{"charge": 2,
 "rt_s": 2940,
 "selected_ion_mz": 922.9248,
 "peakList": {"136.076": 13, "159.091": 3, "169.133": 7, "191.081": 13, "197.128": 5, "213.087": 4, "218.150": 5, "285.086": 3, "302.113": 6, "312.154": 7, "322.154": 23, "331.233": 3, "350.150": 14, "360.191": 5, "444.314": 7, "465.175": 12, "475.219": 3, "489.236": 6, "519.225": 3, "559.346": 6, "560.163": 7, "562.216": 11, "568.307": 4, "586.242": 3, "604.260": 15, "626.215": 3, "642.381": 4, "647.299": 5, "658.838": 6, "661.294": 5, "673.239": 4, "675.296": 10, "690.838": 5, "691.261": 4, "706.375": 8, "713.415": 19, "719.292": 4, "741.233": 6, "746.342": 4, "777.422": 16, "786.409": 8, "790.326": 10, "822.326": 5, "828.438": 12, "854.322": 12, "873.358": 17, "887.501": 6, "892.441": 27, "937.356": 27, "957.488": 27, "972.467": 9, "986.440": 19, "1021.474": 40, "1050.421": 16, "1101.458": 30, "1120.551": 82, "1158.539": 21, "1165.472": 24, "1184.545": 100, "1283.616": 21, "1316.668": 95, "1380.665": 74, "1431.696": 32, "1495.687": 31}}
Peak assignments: [(218.150, "y2 +AK"), (331.233, "y3 +I"), (444.314, "y4 +L"), (559.346, "y5 +D"), (706.375, "y6 +M[+15.9949]"), (777.422, "y7 +A"), (892.441, "y8 +D"), (1021.474, "y9 +E"), (1184.545, "y10 +Y"), (1283.616, "y11 +V"), (1380.665, "y12 +P"), (690.838, "y12²⁺"), (1495.687, "y13 +D"), (350.150, "b2 +YW"), (465.175, "b3 +D"), (661.294, "b5 +PV"), (642.381, "y6-CH4SO"), (713.415, "y7-CH4SO"), (828.438, "y8-CH4SO"), (957.488, "y9-CH4SO"), (1120.551, "y10-CH4SO"), (1316.668, "y12-CH4SO"), (658.838, "y12-CH4SO²⁺"), (1431.696, "y13-CH4SO"), (1050.421, "b8-H2O"), (322.154, "a2"), (169.133, "int. PV-CO"), (197.128, "int. PV"), (213.087, "int. DP"), (302.113, "int. WD"), (312.154, "int. DPV"), (360.191, "int. PVY"), (475.219, "int. DPVY"), (489.236, "int. PVYE"), (604.260, "int. PVYED"), (675.296, "int. PVYEDA"), (136.076, "immonium Y"), (159.091, "immonium W")]
Likeliest peptide: YWDPVYEDAM[+15.9949]DLIAK, 99%
Modifications: oxidation on M10
Elemental formula: C85H121N17O27S
Precursor mass error: +0.6 ppm
Intensity explained: 75%
Bonds covered: 12 of 14
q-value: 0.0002
Neutral mass: 1843.835 Da
Residues whose order the peaks leave open: Y1-W2, A14-K15

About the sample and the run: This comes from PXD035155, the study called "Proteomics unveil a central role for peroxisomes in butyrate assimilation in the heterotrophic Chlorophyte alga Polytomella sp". Sampled organism(s): Polytomella sp. SAG 198.80. Recorded for this sample: strain: SAG 198.80; material: cells; medium: HAP medium with acetate (1 gC/L); time: exponential growth phase. Enzymatic digestion was performed using trypsin. Note that the instrument was Q Exactive HF.